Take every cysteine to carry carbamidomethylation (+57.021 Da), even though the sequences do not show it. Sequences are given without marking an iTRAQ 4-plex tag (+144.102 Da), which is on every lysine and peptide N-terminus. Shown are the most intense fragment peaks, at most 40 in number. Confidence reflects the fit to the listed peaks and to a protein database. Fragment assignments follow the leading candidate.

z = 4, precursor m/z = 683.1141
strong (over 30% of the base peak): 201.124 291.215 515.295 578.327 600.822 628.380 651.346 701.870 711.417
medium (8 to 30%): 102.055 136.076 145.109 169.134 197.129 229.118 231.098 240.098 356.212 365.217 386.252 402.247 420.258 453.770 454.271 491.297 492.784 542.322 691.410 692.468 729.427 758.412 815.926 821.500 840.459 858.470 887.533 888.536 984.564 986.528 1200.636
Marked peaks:
ion	m/z
b(3)	515.30
b(4)	628.38
y(9)^2	701.87
y(1)	291.22
b(5)-18	711.42
y(8)^2	651.35
y(7)^2	600.82
int(LD-28)	201.12
y(11)^2	815.93
b(5)	729.43
imm. Y	136.08
y(2)	420.26
y(10)^2	758.41
y(5)^2	492.78
y(5)	984.56
b(7)	986.53
b(2)	386.25
b(6)	858.47
b(6)-18	840.46
y(7)	1200.64
cleaved tag	145.11
y(2)-18	402.25
int(LD)	229.12
y(4)	821.50
int(TE)	231.10
imm. E	102.06
Candidate: IQEITEQLDITTSEYEKEK (high, 99%)
Cleavages seen: 15 of 18; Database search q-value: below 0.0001; Protein's organism: Mus musculus; Precursor neutral mass: 2728.427 Da; Residues whose order the peaks leave open: I1-Q2, S13-E14, E16-K17

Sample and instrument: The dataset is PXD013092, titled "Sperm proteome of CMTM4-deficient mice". The analysed material came from Mus musculus. Protein cleavage by trypsin. The measurements were made on Q Exactive.